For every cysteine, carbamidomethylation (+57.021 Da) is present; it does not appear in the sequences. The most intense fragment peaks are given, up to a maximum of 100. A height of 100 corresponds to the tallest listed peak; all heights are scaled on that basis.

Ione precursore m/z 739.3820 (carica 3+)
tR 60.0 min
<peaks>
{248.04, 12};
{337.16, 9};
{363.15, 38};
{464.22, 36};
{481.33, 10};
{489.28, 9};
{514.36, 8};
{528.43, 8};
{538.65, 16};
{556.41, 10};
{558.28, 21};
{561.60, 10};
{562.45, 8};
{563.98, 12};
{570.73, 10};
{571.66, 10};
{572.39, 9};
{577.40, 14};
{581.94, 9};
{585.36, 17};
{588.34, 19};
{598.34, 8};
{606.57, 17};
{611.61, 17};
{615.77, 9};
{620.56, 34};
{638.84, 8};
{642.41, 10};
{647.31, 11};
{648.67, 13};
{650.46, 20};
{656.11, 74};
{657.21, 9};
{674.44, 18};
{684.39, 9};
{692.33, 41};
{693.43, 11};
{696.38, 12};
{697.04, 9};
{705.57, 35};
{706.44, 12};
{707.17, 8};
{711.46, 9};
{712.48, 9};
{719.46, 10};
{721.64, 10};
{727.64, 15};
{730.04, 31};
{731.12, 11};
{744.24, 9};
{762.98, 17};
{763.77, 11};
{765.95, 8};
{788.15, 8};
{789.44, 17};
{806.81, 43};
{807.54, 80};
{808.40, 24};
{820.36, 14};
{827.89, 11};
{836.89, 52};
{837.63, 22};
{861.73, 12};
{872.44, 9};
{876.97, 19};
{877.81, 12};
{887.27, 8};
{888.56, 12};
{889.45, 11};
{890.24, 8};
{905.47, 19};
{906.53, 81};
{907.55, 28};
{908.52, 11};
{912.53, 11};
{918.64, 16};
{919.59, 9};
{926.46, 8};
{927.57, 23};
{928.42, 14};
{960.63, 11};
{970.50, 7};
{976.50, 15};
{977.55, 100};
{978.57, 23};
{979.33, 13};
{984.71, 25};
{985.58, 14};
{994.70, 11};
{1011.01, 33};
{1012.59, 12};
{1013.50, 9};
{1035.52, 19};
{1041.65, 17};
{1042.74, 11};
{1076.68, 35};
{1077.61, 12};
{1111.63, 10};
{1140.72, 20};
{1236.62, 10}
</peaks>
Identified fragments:
248.04	y_2
363.15	y_3
464.22	y_4
577.40	y_5
692.33	y_6
807.54	y_7
906.53	y_8
977.55	y_9
1076.68	y_10
588.34	y_11++
556.41	b_5
684.39	b_7
912.53	b_9
1041.65	b_10
1140.72	b_11
620.56	b_12++
656.11	b_13++
705.57	b_14++
762.98	b_15++
876.97	b_17++
927.57	b_18++
1035.52	b_20++
674.44	y_6-H2O
789.44	y_7-H2O
528.43	a_5
693.43	y_6 iso1
808.40	y_7 iso1
907.55	y_8 iso1
978.57	y_9 iso1
1042.74	b_10 iso1
1077.61	y_10 iso1
Candidate peptides: {"ALKDQGADLEVVAVN[Deamidated]DLTDTK": "95%"}
PTMs: deamidation on N15; Molecular formula: C94H158N24O37; Theoretical neutral mass: 2215.1220 Da; Precursor error: +1.0 ppm; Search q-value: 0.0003; Species: Cutibacterium granulosum; Residues the ladder does not order: A1-Q5, G6-A7, D8-L9

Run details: This sample is of Cutibacterium granulosum DSM 20700 origin. Digestion was done with trypsin. The spectra come from Orbitrap Fusion Lumos, and fragmentation was by CID. Fragments were measured at unit resolution, so match them within 0.5 m/z.